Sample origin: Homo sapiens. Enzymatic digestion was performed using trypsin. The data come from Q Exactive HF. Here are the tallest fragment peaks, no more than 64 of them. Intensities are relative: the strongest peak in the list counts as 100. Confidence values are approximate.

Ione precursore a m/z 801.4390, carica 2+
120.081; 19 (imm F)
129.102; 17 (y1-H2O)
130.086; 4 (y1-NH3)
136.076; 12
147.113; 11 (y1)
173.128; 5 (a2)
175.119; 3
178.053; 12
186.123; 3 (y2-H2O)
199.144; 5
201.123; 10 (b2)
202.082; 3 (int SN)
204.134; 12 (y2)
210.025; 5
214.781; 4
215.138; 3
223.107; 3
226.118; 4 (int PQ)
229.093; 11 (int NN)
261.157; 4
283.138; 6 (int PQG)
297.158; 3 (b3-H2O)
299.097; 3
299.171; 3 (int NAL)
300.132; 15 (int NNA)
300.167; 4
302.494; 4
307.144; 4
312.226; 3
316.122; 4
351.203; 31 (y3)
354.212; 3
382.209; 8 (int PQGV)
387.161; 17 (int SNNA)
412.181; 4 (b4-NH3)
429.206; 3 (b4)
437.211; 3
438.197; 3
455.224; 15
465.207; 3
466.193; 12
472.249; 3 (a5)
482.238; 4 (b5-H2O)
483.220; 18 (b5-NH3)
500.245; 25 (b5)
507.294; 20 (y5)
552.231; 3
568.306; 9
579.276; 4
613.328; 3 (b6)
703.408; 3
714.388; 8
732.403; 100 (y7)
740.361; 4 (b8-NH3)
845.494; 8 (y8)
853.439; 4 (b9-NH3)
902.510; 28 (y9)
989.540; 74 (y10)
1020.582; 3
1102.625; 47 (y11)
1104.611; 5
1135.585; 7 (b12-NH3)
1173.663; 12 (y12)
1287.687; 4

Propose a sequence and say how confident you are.
  LSNNALSGLPQGVFGK (secure, 99%)

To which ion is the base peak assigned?
Ion y7 is the peak at m/z 732.403: the last 7 residues (PQGVFGK), charge 1+.

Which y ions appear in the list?
y1, y2, y3, y5, y7, y8, y9, y10, y11 and y12.

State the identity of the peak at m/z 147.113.
Ion y1 is the peak at m/z 147.113: the last residue (K), charge 1+.

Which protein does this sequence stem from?
Carboxypeptidase N subunit 2 (CPN2, P22792), residues 200 to 215.